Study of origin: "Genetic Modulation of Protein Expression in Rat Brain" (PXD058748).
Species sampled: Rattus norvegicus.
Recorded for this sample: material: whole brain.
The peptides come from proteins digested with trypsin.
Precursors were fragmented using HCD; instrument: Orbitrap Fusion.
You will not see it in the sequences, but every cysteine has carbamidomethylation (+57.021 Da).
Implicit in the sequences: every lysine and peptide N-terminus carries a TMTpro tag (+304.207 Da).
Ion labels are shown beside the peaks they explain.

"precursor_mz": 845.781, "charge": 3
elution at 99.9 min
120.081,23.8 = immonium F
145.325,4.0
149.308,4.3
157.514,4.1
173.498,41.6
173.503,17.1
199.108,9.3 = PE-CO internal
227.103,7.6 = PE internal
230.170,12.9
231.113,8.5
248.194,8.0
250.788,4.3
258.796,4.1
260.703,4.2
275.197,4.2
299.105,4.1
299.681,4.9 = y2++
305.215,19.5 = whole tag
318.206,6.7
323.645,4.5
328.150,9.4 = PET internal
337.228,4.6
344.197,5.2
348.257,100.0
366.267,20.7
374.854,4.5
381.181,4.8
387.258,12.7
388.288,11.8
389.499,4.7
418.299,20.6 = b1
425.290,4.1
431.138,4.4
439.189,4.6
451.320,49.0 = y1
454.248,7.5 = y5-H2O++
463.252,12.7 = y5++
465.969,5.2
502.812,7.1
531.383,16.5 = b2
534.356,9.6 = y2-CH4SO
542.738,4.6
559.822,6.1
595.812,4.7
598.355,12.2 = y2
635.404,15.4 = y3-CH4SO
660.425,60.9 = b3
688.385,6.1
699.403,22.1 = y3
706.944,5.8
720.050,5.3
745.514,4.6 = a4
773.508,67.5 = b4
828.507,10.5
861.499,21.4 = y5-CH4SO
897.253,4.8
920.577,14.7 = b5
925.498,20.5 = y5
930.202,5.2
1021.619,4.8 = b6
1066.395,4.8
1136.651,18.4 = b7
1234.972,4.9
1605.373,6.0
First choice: LLELFTDLSCNPETM(ox)K
Match probability: 0.99
Elemental formula: C99[13C]14H185N21[15N]4O35S2; Cleavages seen: 11 of 15; From protein: BRO1 domain-containing protein BROX (Brox, Q4V8K5); Protein positions: 43-58; Organism: Rattus norvegicus; Neutral mass: 2534.321 Da